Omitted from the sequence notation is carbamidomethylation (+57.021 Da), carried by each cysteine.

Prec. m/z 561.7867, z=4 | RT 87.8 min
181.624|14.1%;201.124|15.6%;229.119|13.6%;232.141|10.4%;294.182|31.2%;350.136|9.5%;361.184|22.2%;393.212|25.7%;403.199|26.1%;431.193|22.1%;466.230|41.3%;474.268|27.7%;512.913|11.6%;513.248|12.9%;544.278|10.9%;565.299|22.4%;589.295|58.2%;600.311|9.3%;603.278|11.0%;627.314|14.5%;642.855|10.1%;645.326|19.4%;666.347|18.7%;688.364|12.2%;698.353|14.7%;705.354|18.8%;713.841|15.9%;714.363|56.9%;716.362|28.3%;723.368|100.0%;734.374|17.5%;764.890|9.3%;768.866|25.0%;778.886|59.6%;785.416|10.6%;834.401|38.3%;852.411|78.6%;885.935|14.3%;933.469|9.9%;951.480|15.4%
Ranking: {"LAQQAPVPAVVSIDEVDLEGR plus a calcium ion in place of two protons (+37.947 Da), site not determined": "40%"}
Neutral mass: 2243.118 Da
Interpreted peaks:
m/z 232.14: y2
m/z 361.18: y3
m/z 474.27: y4
m/z 589.30: y5
m/z 688.36: y6
m/z 768.87: y14²⁺

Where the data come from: Sample organism: Cricetulus griseus. Conditions of this sample: strain: CHO-K1GS (non-antibody producing); material: cell pellet; medium: CD FortiCHO with 4 mM L-glutamine; treatment: cycloheximide before harvest; dose: 100 µg/ml for 5 min; time: 96 h (exponential phase). The digesting enzyme was trypsin. The instrument was Orbitrap Eclipse, and the fragmentation method was HCD.